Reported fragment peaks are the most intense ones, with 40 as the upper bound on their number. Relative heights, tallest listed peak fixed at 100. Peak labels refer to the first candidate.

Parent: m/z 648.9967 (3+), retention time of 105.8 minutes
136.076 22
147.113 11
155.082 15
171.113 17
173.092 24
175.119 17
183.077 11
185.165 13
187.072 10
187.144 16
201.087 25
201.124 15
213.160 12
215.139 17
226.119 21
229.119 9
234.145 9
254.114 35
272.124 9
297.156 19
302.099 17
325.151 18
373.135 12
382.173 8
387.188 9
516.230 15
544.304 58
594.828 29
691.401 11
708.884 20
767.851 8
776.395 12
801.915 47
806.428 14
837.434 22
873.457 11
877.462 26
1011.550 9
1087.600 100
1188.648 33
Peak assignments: y1 +K (147.113), y2 +S (234.145), y6 (691.401), y7 +D (806.428), y8 +A (877.462), y10 +PL (1087.600), y10++ (544.304), y11 +T (1188.648), y11++ (594.828), y13++ +DI (708.884), y15++ +GE (801.915), y16++ +A (837.434), b2 +EA (201.087), b3 +A (272.124), b2-H2O (183.077), b3-H2O (254.114), b4-H2O (325.151), b5-H2O (382.173), a2 (173.092), int GE (187.072), int IT-CO (187.144), int SI (201.124), int IT (215.139), int DI (229.119), int GED (302.099), int AGED (373.135)
Best match: EAAAGEDITPLADESIKSK
Chance of being right: 0.99
Chemical formula: C82H137N21O33; Calculated monoisotopic mass: 1943.9688 Da; Mass error: -0.3 ppm; Intensity explained: 75%; Source protein: A-kinase anchor protein 200 (Akap200, Q9VLL3); Order not shown by the fragments: E1-A2, G5-E6, D7-I8, P10-L11, E14-K17

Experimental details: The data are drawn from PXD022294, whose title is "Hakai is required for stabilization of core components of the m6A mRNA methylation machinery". Sampled organism(s): Drosophila melanogaster. Sample details: strain: S2R+; material: cells; genotype: control knockdown (lacZ dsRNA). The peptides come from proteins digested with trypsin. Mass spectrometer: Q Exactive Plus. Fragmentation method: HCD.